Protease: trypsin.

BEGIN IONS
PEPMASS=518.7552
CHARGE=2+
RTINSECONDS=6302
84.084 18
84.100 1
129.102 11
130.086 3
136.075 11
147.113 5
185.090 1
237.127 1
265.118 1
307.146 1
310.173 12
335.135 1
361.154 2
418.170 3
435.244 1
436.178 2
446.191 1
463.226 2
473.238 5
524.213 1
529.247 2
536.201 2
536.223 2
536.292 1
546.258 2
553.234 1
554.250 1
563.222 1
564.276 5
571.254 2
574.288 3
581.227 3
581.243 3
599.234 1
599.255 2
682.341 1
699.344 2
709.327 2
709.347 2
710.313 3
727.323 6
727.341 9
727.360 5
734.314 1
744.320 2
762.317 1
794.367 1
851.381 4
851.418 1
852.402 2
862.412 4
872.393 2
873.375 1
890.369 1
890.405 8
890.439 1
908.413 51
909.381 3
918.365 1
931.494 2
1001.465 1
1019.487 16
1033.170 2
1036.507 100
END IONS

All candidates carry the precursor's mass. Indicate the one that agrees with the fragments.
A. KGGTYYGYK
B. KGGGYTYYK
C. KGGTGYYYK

Option B: KGGGYTYYK.

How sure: very high
Fragment matches:
y1 147.113
y2 310.173
y3 473.238
y4 574.288
y6 794.367
y7 851.381
y8 908.413
b5 463.226
b6 564.276
b7 727.341
b8 890.405
y1-H2O 129.102
y1-NH3 130.086
y8-NH3++ 446.191
b6-H2O 546.258
b7-H2O 709.327
b7-NH3 710.313
b8-H2O 872.393
b8-NH3 873.375
a7 699.344
a8 862.412
p 1036.507
int(GGGY) 335.135
imm(Y) 136.075